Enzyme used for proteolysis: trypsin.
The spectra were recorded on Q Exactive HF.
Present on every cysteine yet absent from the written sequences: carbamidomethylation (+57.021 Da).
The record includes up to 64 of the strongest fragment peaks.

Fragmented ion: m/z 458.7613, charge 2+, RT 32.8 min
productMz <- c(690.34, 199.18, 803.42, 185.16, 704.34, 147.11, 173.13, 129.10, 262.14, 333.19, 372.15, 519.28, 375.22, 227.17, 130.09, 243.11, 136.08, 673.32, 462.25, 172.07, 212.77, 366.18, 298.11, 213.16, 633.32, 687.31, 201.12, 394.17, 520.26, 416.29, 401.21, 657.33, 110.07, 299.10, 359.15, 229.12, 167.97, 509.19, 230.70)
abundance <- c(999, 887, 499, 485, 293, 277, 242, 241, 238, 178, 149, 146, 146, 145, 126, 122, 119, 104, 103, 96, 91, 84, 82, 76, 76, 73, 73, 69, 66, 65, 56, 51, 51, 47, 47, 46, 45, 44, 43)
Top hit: ILGNGSLDK [fairly high]
Precursor mass error: +6.0 ppm | Backbone bonds with an ion: 8 of 8 | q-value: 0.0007 | Protein match: Large ribosomal subunit protein uL15 (rplO, P0A0F5) | Location: 111-119 | Protein's organism: Staphylococcus aureus | Neutral mass: 915.508 Da
Annotation: 129.10: y1-18, 130.09: y1-17, 147.11: y1, 172.07: GN internal, 173.13: SL-28 internal, 199.18: a2, 201.12: SL internal, 227.17: b2, 229.12: LD internal, 262.14: y2, 375.22: y3, 462.25: y4, 519.28: y5, 633.32: y6, 673.32: y7-17, 690.34: y7, 803.42: y8